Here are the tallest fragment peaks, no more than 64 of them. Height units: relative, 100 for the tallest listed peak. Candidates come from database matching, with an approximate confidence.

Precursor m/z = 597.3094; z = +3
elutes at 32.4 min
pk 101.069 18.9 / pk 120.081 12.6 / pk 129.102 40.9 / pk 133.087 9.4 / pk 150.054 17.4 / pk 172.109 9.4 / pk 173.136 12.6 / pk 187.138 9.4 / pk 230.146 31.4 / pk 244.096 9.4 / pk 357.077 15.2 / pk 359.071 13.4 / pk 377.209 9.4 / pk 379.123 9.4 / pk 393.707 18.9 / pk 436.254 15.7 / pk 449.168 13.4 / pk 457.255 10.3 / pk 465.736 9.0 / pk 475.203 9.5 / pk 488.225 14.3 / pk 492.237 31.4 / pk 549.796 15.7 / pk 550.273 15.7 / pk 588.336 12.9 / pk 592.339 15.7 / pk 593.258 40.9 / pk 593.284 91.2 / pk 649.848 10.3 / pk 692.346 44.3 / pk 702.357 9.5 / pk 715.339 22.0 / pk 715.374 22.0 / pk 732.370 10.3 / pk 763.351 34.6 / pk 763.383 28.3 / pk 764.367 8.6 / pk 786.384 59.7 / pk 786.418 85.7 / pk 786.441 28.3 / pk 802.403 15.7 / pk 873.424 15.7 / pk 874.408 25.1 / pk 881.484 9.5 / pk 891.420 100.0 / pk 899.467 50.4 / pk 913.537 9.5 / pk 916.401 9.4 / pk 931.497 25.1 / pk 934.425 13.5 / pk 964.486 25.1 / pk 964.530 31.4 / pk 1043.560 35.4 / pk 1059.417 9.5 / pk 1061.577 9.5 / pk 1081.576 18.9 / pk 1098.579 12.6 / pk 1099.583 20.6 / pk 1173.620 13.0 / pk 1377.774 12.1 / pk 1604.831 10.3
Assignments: 692.346 (y6), 763.383 (y7), 891.420 (y8), 715.374 (b6), 786.384 (b7), 393.707 (b7(2+)), 899.467 (b8), 1098.579 (b10), 549.796 (b10(2+)), 649.848 (b12(2+)), 475.203 (y4-NH3), 873.424 (y8-H2O), 874.408 (y8-NH3), 881.484 (b8-H2O)
Best candidate: KLSEEQAIQAVTDAMR (confidence 90%)
Mass error: +1.3 ppm
Bonds covered: 6 of 15
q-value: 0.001
Neutral mass: 1788.906 Da

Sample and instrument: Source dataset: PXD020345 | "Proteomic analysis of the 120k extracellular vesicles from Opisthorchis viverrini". Species: Opisthorchis viverrini. The sample: material: 120k extracellular vesicles from adult worm excretory/secretory products; medium: RPMI 1640 with 1% glucose; extract: surface peptides (trypsin shaving). Proteins were cut into peptides with trypsin. Tandem mass spectra were obtained on TripleTOF 6600.